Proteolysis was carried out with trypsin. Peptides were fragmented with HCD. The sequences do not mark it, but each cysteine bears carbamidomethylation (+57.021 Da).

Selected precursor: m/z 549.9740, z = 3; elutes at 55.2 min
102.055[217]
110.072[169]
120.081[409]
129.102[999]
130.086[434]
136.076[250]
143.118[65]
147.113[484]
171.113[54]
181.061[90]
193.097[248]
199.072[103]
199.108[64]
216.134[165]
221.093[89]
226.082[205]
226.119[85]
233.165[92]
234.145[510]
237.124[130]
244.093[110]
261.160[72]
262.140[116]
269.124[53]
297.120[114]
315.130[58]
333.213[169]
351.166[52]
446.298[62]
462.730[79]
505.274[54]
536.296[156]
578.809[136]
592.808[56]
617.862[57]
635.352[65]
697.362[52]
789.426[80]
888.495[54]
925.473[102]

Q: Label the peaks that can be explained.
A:
  102.06 a1
  120.08 imm F
  129.10 y1-H2O
  130.09 y1-NH3
  143.12 internal AV-CO
  147.11 y1
  171.11 internal AV
  216.13 y2-H2O
  226.08 b2-H2O
  233.17 internal LF-CO
  234.15 y2
  244.09 b2
  261.16 internal LF
  297.12 b3-H2O
  315.13 b3
  333.21 y3
  446.30 y4
  462.73 b8-H2O++
  592.81 b10-H2O++
  617.86 y10++

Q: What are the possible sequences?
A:
1. ENAVKREDLFIVSK: 0.99

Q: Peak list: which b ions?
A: b2 and b3.

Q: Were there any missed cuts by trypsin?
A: 2 left uncut: after K5 and R6.

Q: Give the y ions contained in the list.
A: y1, y2, y3, y4 and y10.